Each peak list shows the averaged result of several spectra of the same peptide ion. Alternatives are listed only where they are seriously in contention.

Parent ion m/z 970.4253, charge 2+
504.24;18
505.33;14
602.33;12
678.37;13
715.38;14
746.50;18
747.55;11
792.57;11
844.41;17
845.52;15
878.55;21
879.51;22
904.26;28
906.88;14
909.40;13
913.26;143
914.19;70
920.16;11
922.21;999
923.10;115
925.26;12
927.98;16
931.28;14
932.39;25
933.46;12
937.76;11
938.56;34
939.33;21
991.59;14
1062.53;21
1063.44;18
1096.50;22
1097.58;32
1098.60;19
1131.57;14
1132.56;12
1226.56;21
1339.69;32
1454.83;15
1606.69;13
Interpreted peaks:
  932.39 y(9)-NH3
  1096.50 y(10)
  878.55 y(8)
  1062.53 b(8)
  504.24 b(4)-H3PO4
  746.50 b(6)-H3PO4
  1063.44 b(8) M+1
  933.46 y(9)-NH3 M+1
  747.55 b(6)-H3PO4 M+1
Match: RYS(ph)DIEFASLNNDSTK
ID confidence: moderate
Next best: RY(ph)SDIEFASLNNDSTK [very weak]
The fragments leave the site open.

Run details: Taxon: Plasmodium falciparum. The peptide ions were fragmented by CID. Fragment tolerance: 0.5 m/z.